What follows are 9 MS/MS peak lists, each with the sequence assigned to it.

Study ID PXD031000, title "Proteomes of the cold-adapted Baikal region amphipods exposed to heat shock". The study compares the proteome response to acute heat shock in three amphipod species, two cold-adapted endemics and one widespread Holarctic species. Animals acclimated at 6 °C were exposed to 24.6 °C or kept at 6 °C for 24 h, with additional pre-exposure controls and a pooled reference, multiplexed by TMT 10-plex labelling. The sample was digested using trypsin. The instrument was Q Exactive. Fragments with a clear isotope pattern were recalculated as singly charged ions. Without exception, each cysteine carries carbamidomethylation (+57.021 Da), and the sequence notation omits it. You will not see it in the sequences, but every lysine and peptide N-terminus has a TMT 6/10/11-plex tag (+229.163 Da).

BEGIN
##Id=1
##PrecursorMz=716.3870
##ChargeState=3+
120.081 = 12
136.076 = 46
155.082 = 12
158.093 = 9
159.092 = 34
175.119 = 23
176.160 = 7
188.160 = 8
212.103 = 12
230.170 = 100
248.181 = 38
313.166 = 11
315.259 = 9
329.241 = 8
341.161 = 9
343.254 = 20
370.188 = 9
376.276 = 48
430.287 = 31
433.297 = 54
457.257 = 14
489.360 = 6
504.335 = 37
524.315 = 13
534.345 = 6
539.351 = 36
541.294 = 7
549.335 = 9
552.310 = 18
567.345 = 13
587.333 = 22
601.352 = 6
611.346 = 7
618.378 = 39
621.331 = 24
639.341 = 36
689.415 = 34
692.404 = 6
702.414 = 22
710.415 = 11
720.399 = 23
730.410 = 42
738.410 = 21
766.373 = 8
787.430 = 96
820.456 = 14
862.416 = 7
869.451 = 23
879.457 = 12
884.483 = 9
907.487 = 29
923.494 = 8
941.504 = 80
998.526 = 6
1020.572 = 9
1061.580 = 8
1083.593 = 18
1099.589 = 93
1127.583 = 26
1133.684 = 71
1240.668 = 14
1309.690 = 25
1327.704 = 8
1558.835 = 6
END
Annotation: {"immonium Y": 136.076, "y1-NH3": 158.093, "y1": 175.119, "whole tag": 230.170, "a3": 524.315, "b3": 552.310, "a4": 611.346, "b4-H2O": 621.331, "b4": 639.341, "a5": 710.415, "b5-H2O": 720.399, "b5": 738.410, "y6": 766.373, "b6": 869.451, "y7": 879.457}
Candidate sequences: {"QGHSVMVAQVLVEEAYR selected as M+2": "85%"}
Formula: C91[13C]4H154N25[15N]O28S

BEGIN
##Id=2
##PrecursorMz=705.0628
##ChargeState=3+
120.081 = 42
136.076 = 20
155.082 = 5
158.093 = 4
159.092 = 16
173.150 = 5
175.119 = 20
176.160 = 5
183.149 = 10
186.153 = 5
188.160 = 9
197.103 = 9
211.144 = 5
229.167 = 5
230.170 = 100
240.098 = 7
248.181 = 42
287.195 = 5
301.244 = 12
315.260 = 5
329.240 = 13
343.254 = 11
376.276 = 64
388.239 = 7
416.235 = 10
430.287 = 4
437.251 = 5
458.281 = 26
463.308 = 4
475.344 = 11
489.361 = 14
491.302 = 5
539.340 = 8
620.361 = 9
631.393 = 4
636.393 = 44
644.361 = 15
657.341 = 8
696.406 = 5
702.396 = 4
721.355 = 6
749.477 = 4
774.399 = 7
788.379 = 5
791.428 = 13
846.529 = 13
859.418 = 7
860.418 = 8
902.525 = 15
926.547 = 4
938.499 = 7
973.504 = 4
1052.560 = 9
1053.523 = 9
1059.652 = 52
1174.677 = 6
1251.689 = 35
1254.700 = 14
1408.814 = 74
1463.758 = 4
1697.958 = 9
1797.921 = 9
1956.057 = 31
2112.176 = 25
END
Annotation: {"immonium F": 120.081, "immonium Y": 136.076, "immonium W": 159.092, "whole tag": 230.170, "a1": 301.244, "b1": 329.240, "y1": 376.276, "a2": 430.287, "b2": 458.281, "y2": 539.340, "y3": 636.393, "b3": 644.361, "y4": 749.477, "b4": 791.428, "y5": 846.529, "b5": 938.499, "b6": 1053.523, "y7": 1059.652, "y8": 1174.677, "prec": 2112.176}
Candidate sequences: {"VEWFFN(+0.98)GRPLPYK selected as M+1": "90%"}
Formula: C98[13C]8H152N20[15N]2O23

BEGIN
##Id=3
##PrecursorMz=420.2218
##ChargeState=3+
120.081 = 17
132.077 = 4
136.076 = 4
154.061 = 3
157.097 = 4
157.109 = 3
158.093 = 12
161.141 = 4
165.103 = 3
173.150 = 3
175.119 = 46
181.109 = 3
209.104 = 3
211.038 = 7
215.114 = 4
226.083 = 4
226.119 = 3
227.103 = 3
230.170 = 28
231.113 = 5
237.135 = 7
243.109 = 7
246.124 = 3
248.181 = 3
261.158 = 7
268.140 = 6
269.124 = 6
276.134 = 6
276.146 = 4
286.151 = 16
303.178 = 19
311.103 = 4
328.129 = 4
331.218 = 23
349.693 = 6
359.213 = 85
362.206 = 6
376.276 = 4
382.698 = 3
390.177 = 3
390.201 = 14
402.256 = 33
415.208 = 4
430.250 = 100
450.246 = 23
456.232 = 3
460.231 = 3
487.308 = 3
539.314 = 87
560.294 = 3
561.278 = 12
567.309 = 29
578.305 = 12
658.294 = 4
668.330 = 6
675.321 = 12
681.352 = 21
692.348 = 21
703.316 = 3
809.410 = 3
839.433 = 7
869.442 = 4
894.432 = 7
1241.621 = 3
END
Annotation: {"immonium F": 120.081, "y1-H2O": 157.109, "y1-NH3": 158.093, "y1": 175.119, "int AH-CO": 181.109, "int AH": 209.104, "int NQ-CO": 215.114, "whole tag": 230.170, "int NQ": 243.109, "int QF": 276.134, "y2-NH3": 286.151, "y2": 303.178, "a1": 331.218, "b1": 359.213, "int NQF": 390.177, "a2": 402.256, "y6++": 415.208, "b2": 430.250, "y3": 450.246, "a3": 539.314, "y4-H2O": 560.294, "y4-NH3": 561.278, "b3": 567.309, "y4": 578.305, "y5-NH3": 675.321, "b4": 681.352, "y5": 692.348, "b5": 809.410}
Candidate sequences: {"EAHNQFQR": "99%"}
Formula: C51[13C]4H84N17[15N]O16
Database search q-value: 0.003

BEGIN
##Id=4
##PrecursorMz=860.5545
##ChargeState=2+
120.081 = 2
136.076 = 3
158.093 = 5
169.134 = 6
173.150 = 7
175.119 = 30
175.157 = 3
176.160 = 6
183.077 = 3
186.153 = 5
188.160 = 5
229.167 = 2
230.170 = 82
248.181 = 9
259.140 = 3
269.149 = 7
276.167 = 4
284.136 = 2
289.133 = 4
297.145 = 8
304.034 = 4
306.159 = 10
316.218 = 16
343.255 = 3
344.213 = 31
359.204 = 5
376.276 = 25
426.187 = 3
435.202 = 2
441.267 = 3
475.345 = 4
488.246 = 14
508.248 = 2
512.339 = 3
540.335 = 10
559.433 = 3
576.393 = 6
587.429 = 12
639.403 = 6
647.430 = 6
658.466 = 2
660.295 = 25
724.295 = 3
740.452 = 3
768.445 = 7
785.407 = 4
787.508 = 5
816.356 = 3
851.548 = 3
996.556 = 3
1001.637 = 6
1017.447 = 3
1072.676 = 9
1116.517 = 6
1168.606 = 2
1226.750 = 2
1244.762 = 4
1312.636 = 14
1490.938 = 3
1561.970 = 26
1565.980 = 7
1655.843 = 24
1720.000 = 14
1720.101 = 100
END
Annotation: {"whole tag": 230.170, "y1": 376.276, "y2": 475.345, "a1": 559.433, "y3": 576.393, "b1": 587.429, "y4": 647.430, "b2": 658.466, "b3": 787.508, "prec-NH3++": 851.548, "b5": 1001.637, "b6": 1072.676, "b8-H2O": 1226.750, "b8": 1244.762}
Candidate sequences: {"KAETLAATVK selected as M+1": "90%"}
Formula: C69[13C]12H142N15[15N]3O21

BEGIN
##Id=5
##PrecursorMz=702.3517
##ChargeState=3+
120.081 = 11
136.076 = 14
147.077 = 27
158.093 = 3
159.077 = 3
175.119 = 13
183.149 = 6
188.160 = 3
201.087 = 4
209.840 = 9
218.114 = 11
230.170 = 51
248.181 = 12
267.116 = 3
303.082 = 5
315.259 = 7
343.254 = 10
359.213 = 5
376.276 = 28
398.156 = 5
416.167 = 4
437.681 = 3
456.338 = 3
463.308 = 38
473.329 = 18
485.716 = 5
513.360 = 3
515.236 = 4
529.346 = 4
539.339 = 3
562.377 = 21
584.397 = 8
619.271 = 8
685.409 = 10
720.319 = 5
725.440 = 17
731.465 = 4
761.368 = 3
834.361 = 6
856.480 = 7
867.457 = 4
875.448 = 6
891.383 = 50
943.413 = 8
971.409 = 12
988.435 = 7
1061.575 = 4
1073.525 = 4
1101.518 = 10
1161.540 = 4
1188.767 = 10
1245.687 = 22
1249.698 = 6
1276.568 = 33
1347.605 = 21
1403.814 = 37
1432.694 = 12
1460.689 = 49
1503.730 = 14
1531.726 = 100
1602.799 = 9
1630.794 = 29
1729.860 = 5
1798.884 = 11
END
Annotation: {"immonium Y": 136.076, "whole tag": 230.170, "y1": 376.276, "y2": 463.308, "y3": 562.377, "b3": 619.271, "b4": 720.319, "y4": 725.440, "y5": 856.480}
Candidate sequences: {"NCDTDAPLMMYVSK selected as M+2": "99%"}
Formula: C84[13C]8H149N19[15N]2O28S3

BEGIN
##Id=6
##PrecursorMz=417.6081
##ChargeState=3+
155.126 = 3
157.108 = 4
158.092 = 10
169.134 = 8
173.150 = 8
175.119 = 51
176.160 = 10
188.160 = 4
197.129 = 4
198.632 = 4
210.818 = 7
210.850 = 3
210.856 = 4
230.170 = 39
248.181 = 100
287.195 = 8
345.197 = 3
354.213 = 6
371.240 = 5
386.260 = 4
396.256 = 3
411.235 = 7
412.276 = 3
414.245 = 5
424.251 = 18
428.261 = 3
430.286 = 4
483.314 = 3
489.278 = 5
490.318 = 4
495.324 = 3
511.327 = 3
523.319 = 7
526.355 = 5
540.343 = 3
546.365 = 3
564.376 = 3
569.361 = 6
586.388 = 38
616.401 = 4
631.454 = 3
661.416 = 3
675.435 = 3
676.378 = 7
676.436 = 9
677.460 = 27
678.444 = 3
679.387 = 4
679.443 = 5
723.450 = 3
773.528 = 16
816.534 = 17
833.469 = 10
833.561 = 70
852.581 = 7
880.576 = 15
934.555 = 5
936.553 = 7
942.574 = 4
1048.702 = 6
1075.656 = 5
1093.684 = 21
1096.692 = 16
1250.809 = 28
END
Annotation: {"y1-H2O": 157.108, "y1-NH3": 158.092, "y1": 175.119, "whole tag": 230.170, "b1": 287.195, "y3-NH3": 354.213, "y3": 371.240, "a2": 396.256, "b2": 424.251, "a3": 495.324, "b3": 523.319, "a4": 852.581, "b4": 880.576, "prec": 1250.809}
Candidate sequences: {"GHVKPVR": "95%"}
Formula: C51[13C]8H101N15[15N]2O12
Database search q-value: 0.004

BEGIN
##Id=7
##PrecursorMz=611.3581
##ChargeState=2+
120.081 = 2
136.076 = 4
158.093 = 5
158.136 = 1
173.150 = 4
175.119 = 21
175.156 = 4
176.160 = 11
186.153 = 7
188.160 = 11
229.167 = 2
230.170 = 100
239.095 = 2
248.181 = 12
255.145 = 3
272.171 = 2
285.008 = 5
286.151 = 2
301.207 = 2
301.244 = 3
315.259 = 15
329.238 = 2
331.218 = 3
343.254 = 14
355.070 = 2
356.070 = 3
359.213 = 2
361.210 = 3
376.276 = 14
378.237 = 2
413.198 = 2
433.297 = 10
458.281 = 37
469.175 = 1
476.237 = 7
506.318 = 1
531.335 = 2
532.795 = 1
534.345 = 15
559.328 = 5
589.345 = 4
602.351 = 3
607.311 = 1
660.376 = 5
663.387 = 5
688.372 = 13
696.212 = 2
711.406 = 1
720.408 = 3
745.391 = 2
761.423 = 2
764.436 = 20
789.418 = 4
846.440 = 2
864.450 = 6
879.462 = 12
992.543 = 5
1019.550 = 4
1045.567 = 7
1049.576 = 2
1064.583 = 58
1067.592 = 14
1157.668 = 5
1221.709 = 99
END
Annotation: {"whole tag": 230.170, "a1": 315.259, "b1": 343.254, "y1": 376.276, "y2": 433.297, "b2": 458.281, "a3": 531.335, "y3": 534.345, "b3": 559.328, "prec-H2O++": 602.351, "a4": 660.376, "y4": 663.387, "b4": 688.372, "a5": 761.423, "y5": 764.436, "b5": 789.418, "b6": 846.440, "y6": 879.462, "prec": 1221.709}
Candidate sequences: {"LDTETGK": "99%"}
Formula: C47[13C]8H94N10[15N]2O18
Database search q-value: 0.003

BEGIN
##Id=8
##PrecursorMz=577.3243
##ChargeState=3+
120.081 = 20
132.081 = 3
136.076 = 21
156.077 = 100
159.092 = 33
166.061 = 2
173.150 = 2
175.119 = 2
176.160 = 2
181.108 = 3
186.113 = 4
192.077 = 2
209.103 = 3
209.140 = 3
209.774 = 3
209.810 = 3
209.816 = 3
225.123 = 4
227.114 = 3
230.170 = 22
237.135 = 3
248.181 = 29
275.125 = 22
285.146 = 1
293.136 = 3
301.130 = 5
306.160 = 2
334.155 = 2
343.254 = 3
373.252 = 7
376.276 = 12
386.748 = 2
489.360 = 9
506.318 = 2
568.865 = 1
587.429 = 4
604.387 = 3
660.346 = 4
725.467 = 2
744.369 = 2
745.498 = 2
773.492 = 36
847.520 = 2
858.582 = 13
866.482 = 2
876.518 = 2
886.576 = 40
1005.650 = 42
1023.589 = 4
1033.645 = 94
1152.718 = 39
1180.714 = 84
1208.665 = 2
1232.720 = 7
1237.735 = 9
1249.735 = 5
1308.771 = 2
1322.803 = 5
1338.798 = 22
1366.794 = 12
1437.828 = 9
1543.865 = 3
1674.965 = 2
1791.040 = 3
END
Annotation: {"immonium F": 120.081, "y1": 156.077, "immonium W": 159.092, "int AH-CO": 181.108, "int AH": 209.103, "whole tag": 230.170, "y2-H2O": 275.125, "y2": 293.136, "int FW-CO": 306.160, "int FW": 334.155, "b1": 587.429, "a3": 745.498, "b3": 773.492, "a4": 858.582, "b4": 886.576, "a5": 1005.650, "b5": 1033.645, "a6": 1152.718, "b6": 1180.714, "a7": 1338.798, "b7": 1366.794, "b8": 1437.828}
Candidate sequences: {"KGELFFWAHH": "99%"}
Formula: C79[13C]8H122N18[15N]2O17
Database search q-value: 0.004

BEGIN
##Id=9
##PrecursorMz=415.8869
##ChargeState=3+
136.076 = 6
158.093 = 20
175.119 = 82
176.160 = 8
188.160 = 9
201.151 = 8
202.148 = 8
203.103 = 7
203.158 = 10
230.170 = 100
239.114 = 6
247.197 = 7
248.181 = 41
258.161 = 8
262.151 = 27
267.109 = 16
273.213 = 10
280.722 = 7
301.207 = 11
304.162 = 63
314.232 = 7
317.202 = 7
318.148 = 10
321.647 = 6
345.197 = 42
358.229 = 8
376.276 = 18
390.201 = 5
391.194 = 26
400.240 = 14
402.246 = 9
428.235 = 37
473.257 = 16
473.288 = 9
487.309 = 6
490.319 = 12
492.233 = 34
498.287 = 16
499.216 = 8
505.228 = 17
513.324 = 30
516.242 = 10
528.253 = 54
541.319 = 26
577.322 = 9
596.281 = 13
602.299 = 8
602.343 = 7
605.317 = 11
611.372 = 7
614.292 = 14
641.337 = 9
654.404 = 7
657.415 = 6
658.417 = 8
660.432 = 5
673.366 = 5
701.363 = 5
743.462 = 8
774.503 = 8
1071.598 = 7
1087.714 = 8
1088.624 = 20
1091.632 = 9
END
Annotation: {"y1-NH3": 158.093, "y1": 175.119, "whole tag": 230.170, "y2": 262.151, "a1": 317.202, "b1": 345.197, "y3": 391.194, "b5++": 428.235, "b2": 492.233, "y4": 528.253, "b3-CH4SO": 541.319, "a3": 577.322, "b3": 605.317, "y5": 641.337, "b4-CH4SO": 654.404}
Candidate sequences: {"DM(+15.99)IIHESR": "99%"}
Formula: C49[13C]4H89N14[15N]O17S
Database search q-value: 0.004